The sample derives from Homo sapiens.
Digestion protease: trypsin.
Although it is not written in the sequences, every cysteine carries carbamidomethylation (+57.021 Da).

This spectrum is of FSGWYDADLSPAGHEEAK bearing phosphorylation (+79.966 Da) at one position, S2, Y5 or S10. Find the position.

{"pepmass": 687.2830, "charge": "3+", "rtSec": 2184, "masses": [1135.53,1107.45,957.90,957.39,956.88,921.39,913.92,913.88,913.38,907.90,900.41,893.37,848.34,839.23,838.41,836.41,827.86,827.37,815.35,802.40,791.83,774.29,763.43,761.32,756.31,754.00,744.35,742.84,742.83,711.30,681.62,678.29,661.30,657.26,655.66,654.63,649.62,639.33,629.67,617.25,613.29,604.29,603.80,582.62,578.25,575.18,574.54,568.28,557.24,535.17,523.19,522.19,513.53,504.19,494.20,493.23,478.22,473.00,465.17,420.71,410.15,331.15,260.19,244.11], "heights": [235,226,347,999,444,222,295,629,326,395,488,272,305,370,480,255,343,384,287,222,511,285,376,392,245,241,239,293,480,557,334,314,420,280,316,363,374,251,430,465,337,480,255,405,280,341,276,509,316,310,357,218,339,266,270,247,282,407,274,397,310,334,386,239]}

Modification at S10 explains y11^2+ at 617.25 and b6 at 756.31; modification at Y5 does not. Modification at S10 explains y11^2+ at 617.25, y14^2+ at 791.83 and y16^2+ at 913.38; modification at S2 does not. Modification site S10, peptide FSGWYDADLS[Phospho]PAGHEEAK.

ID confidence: 0.90
Fragment ions:
mz,ion
613.29,y5
838.41,y8
617.25,y11^2+
791.83,y14^2+
913.38,y16^2+
956.88,y17^2+
756.31,b6
957.39,b17^2+
494.20,y9-H2O^2+
1135.53,y11-H3PO4
568.28,y11-H3PO4^2+
603.80,y12-H3PO4^2+
661.30,y13-H3PO4^2+
742.84,y14-H3PO4^2+
907.90,y17-H3PO4^2+
848.34,b15-H2O^2+
654.63,p-H3PO4^3+
681.62,p-NH3^3+
465.17,int YDAD
913.88,y16^2+ isotope